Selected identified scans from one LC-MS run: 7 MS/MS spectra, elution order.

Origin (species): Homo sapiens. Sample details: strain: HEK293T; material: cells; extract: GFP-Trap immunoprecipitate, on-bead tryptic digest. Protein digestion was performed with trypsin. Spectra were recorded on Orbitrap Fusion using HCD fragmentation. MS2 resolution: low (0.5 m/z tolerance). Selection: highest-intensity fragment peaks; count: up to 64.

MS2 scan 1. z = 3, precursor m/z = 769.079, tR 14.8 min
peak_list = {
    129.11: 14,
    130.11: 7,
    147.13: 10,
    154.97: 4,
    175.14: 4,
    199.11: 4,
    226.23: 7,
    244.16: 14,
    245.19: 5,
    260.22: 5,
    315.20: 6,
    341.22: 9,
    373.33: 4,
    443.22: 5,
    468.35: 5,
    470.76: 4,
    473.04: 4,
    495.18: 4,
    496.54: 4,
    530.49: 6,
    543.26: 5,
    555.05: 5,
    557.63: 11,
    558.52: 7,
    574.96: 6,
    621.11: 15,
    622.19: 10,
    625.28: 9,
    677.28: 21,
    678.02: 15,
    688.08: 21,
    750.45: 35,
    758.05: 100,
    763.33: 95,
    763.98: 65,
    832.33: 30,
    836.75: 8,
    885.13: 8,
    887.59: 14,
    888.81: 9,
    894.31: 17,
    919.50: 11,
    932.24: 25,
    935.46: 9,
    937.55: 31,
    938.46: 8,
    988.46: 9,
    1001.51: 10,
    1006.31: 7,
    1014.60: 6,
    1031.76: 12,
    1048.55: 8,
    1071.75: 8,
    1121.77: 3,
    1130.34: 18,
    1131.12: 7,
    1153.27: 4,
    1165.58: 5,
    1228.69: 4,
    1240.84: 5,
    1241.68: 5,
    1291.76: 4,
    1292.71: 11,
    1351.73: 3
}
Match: QDAQSLHGDIPQKQREITLK - very strong
Backbone bonds with an ion: 8 of 19
Protein: Nucleolar RNA helicase 2 (DDX21, Q9NR30)
Peaks accounted for: 129.11 y1-H2O, 147.13 y1, 226.23 b2-H2O, 244.16 b2, 260.22 y2, 315.20 b3, 443.22 b4, 621.11 y10++, 625.28 b6-H2O, 677.28 y11++ or b18-NH3+++, 688.08 y18+++, 832.33 y14++, 887.59 y7, 932.24 y16++, 935.46 b9-NH3, 1014.60 b18-H2O++, 1031.76 y18++, 1048.55 b10-NH3, 1240.84 y10

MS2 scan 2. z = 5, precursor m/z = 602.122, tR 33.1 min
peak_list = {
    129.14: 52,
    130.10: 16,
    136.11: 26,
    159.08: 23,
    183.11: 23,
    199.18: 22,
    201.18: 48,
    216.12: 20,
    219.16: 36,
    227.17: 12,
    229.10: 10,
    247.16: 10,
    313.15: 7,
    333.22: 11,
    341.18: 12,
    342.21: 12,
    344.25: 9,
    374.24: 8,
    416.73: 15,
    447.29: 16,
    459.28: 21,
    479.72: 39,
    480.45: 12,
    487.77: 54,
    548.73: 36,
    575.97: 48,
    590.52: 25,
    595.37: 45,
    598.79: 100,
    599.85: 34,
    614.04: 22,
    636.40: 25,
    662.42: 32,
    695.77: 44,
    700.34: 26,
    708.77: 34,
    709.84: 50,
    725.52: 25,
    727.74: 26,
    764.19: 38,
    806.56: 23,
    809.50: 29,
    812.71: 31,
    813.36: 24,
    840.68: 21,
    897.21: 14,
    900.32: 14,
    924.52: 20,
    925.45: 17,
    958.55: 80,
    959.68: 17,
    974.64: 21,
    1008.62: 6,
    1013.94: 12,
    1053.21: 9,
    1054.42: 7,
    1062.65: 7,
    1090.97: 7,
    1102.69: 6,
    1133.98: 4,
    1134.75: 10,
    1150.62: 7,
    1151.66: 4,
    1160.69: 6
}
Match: EVSKKPASGPGAVVRPPKAPEDFSQNWK - very strong
Backbone bonds with an ion: 11 of 27
Protein: RNA exonuclease 4 (REXO4, Q9GZR2)
Peaks accounted for: 129.14 y1-H2O, 159.08 Imm-W, 201.18 a2, 229.10 b2, 333.22 y2, 447.29 y3, 575.97 y9++, 598.79 p-H2O^5, 662.42 y5, 708.77 y19+++, 809.50 y6 or b8-H2O, 812.71 y23+++, 900.32 y15++, 924.52 y7, 1013.94 y18++, 1053.21 y19-H2O++ or y8, 1133.98 y21++, 1150.62 y9, 1151.66 y9 13C, 1160.69 y22-H2O++

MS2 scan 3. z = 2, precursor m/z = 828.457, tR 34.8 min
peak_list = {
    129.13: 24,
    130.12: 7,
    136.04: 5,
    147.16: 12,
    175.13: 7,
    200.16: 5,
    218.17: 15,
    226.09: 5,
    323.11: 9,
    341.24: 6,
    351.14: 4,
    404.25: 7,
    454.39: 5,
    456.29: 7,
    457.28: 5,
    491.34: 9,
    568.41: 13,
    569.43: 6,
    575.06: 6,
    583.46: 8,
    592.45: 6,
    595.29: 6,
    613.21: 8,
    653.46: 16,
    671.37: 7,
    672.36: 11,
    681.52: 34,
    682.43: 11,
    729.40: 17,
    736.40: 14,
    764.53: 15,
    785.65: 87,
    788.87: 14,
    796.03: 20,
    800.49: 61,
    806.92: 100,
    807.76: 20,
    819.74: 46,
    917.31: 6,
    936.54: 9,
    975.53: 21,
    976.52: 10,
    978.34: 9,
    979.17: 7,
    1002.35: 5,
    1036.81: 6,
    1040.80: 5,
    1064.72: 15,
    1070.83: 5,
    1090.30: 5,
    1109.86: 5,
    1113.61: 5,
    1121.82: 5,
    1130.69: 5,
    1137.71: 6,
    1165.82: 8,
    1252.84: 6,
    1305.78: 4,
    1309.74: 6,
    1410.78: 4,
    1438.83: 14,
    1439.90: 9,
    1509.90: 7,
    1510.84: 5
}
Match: RALLNLPGTQTSGEAK - very strong
Backbone bonds with an ion: 11 of 15
Protein: Target of EGR1 protein 1 (TOE1, Q96GM8)
Peaks accounted for: 129.13 a1 or y1-H2O, 147.16 y1, 218.17 y2, 341.24 b3, 404.25 y4, 454.39 b4, 491.34 y5, 568.41 b5, 569.43 b5 13C, 583.46 b11++, 592.45 y6, 653.46 a6, 681.52 b6, 682.43 b6 13C, 819.74 p-H2O++, 936.54 b9, 975.53 y10, 976.52 y10 13C, 1064.72 b10, 1137.71 a11, 1165.82 b11, 1252.84 b12, 1309.74 b13, 1438.83 b14, 1439.90 b14 13C, 1509.90 b15, 1510.84 b15 13C

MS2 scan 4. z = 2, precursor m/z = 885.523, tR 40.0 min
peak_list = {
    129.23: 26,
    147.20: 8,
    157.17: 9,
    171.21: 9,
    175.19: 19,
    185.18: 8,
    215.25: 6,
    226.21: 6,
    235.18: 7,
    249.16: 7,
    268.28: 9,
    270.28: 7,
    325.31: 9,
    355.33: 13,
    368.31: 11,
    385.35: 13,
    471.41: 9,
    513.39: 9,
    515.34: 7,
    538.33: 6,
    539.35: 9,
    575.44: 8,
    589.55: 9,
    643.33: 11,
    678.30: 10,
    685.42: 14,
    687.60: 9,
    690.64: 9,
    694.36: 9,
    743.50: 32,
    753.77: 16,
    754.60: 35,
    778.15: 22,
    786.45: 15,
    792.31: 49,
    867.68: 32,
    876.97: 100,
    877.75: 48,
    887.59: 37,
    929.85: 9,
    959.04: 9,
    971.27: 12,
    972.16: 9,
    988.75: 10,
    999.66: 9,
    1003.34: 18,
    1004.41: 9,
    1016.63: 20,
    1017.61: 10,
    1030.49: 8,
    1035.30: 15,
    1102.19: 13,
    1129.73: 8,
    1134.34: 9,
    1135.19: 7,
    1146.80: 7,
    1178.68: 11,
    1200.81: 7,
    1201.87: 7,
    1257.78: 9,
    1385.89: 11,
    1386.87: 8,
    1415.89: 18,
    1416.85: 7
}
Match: VVRGGTGLFELKQPLR - very strong
Backbone bonds with an ion: 9 of 15
Protein: DNA-directed RNA polymerase I subunit RPA1 (POLR1A, O95602)
Peaks accounted for: 157.17 y1-H2O, 171.21 a2, 175.19 y1, 270.28 y2-H2O, 355.33 b3, 368.31 y3-NH3, 385.35 y3, 513.39 y4, 754.60 y6, 786.45 y14++, 876.97 p-H2O++, 887.59 b9, 999.66 b10-NH3, 1016.63 b10, 1017.61 b10 13C, 1129.73 b11, 1200.81 y10, 1257.78 b12, 1385.89 b13, 1386.87 b13 13C, 1415.89 y13, 1416.85 y13 13C

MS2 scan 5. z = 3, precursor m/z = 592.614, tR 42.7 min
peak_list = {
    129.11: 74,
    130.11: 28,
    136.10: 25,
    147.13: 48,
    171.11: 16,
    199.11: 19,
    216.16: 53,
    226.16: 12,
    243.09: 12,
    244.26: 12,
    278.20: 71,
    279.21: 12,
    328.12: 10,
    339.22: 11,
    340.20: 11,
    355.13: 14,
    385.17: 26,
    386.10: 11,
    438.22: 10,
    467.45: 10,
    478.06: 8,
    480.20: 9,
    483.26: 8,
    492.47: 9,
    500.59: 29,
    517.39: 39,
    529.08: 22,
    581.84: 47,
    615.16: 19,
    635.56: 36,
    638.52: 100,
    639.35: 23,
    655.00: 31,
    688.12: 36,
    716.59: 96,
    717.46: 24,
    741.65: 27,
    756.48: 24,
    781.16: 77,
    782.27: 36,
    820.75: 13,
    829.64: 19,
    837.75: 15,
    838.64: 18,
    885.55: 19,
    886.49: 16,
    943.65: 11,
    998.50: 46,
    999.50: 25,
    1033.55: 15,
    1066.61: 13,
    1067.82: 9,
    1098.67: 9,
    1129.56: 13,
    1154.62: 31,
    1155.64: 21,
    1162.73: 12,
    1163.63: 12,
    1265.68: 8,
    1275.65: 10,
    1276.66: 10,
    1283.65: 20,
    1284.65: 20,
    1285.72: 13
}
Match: TNEGVIEFRSYSDMK - very strong
Backbone bonds with an ion: 9 of 14
Protein: Serine/arginine-rich splicing factor 6 (SRSF6, Q13247)
Peaks accounted for: 129.11 y1-H2O, 136.10 Imm-Y, 147.13 y1, 199.11 b2-NH3, 216.16 b2, 278.20 y2, 328.12 b3-NH3, 385.17 b4-NH3, 478.06 y12+++, 480.20 y4, 483.26 b5-H2O, 517.39 y8++, 581.84 y9++, 638.52 y10++, 688.12 y11++, 716.59 y12++, 781.16 y13++, 1033.55 y8, 1162.73 y9, 1275.65 y10

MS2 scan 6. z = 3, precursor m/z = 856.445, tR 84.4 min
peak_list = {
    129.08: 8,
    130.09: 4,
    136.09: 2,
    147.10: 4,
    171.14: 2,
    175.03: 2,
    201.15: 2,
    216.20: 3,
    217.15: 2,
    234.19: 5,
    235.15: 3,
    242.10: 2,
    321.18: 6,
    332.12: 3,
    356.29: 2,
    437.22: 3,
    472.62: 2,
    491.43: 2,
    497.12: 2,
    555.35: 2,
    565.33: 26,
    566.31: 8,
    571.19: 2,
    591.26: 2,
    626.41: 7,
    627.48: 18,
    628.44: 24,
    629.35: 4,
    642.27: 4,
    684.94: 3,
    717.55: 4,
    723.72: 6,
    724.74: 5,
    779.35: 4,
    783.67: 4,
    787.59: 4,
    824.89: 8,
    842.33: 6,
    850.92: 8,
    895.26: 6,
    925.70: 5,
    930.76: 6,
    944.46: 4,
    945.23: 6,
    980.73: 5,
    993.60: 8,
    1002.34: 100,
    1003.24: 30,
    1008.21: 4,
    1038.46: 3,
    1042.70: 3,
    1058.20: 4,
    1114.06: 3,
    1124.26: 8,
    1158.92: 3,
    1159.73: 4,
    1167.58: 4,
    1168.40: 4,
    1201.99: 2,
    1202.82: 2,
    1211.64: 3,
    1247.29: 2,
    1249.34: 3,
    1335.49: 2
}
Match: (pyro)-QVIIQGFRSYRDQTIVDPFSSK - very strong
Backbone bonds with an ion: 7 of 21
Protein: Structural maintenance of chromosomes protein 3 (SMC3, Q9UQE7)
Peaks accounted for: 129.08 y1-H2O, 136.09 Imm-Y, 147.10 y1, 216.20 y2-H2O, 234.19 y2, 321.18 y3, 437.22 b4, 565.33 y5 or b5, 925.70 b8, 944.46 b16++, 993.60 y9, 1002.34 b17++ or y17++, 1124.26 b19++, 1167.58 b20++

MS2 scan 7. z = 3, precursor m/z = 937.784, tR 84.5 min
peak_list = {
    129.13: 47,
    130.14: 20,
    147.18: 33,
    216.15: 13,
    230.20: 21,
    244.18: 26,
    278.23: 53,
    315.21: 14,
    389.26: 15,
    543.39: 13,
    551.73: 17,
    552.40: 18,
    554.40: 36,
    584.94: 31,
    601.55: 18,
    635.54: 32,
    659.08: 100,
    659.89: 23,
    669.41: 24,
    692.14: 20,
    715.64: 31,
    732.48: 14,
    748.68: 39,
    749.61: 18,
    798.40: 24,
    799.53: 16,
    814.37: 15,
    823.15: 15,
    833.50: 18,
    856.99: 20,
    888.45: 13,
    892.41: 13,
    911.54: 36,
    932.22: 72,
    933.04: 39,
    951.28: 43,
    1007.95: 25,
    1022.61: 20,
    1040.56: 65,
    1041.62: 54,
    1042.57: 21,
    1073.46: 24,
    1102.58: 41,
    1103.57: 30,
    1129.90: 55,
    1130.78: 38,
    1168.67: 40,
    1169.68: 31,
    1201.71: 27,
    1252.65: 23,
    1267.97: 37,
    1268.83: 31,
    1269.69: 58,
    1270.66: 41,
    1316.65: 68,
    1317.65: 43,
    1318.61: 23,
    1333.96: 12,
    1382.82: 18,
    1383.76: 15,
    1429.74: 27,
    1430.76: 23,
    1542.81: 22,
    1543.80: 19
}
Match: NEANGRETTEVDLLTKELEDFEMK - very strong
Backbone bonds with an ion: 15 of 23
Protein: ATP-binding cassette sub-family F member 2 (ABCF2, Q9UG63)
Peaks accounted for: 129.13 y1-H2O, 147.18 y1, 216.15 a2, 244.18 b2, 278.23 y2, 315.21 b3, 389.26 y3-H2O, 551.73 b10++, 554.40 y4, 584.94 y9++, 601.55 b11++, 635.54 y10++, 659.08 b12++, 669.41 y5, 692.14 y11++, 715.64 b13++, 748.68 y12++, 798.40 y6, 799.53 y6 13C, 833.50 y21+++, 856.99 y22+++, 911.54 y7, 932.22 p-H2O+++, 951.28 b17++, 1007.95 b18++, 1022.61 y8-H2O, 1040.56 y8, 1041.62 y8 13C, 1102.58 b10, 1103.57 b10 13C, 1129.90 b20++, 1168.67 y9, 1169.68 y9 13C, 1201.71 b11, 1252.65 y10-NH3, 1267.97 b22++, 1269.69 y10, 1270.66 y10 13C, 1316.65 b12, 1317.65 b12 13C, 1382.82 y11, 1383.76 y11 13C, 1429.74 b13, 1430.76 b13 13C, 1542.81 b14, 1543.80 b14 13C